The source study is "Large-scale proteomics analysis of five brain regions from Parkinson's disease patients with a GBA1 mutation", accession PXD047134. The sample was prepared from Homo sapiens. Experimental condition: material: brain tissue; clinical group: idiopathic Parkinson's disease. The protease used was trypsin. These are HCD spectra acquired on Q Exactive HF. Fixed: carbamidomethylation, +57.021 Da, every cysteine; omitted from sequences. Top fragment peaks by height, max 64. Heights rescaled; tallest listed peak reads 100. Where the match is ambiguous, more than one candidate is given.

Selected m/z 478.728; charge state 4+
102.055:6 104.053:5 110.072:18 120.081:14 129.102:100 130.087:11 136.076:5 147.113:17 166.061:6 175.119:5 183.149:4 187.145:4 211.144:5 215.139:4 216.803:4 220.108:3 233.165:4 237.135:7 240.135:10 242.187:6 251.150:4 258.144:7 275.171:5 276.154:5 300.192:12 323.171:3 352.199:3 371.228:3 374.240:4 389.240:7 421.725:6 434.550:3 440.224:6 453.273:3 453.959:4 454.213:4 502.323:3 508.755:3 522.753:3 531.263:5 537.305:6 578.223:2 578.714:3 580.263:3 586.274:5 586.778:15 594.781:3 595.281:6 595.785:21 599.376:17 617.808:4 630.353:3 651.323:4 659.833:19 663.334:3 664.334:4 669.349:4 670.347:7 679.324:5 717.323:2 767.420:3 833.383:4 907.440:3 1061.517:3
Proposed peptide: VHLENMGSHDIVD[-18.0106]GNHR 35%
Peak annotations: imm H at 110.072 | b4^2+ at 240.135 | b2 at 237.135 | imm E at 102.055 | imm M at 104.053 | y1 at 175.119 | y6 at 679.324 | y16^4+ at 453.959 | y16^4+ isotope at 454.213 | y9^2+ at 522.753 | y8 at 907.440 | y11^2+ at 594.781 | y5 at 580.263 | y13^2+ at 717.323